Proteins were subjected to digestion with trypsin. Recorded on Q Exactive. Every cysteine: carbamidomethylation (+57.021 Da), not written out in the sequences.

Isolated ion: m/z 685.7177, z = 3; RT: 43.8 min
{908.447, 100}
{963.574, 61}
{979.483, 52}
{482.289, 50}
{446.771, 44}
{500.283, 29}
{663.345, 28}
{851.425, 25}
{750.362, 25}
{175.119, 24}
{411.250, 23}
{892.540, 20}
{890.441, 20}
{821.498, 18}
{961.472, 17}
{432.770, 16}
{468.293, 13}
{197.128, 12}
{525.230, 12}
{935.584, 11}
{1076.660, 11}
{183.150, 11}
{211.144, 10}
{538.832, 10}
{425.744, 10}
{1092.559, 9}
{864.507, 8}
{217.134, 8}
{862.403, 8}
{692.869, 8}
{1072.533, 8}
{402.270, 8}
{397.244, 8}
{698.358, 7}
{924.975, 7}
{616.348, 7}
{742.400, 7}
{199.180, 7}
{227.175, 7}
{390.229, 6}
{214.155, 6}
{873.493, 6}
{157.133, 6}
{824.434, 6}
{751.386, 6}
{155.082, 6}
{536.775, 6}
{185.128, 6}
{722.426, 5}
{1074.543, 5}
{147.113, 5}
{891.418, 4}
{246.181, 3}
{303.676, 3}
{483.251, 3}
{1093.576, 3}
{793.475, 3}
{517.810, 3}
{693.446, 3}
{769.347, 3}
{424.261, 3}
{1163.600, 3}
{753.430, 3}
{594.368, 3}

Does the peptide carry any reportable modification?
No, none to report.

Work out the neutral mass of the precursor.
A neutral mass of 2054.131 Da follows from (m/z − 1.00728) × 3.

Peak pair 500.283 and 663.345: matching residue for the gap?
The match is tyrosine (Y): gap 163.062, residue mass 163.063.

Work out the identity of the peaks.
AL-CO internal: 157.133
y1: 175.119
LP-CO internal: 183.150
AL internal: 185.128
LP internal: 211.144
b8++: 411.250
b9++: 446.771
b10++: 482.289
y4-NH3: 483.251
y4: 500.283
b11++: 538.832
y5: 663.345
b6: 693.446
b8: 821.498
y7: 851.425
y8-H2O: 890.441
y8-NH3: 891.418
b9: 892.540
y8: 908.447
y9-H2O: 961.472
b10: 963.574
y9: 979.483
b11: 1076.660
y10: 1092.559
y11: 1163.600

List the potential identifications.
VNRLPLGAAALAGTSYPIDR
Estimated confidence: confident

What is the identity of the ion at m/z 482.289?
At m/z 482.289 the ion is b10++, which denotes the first 10 residues (VNRLPLGAAA), charge 2+.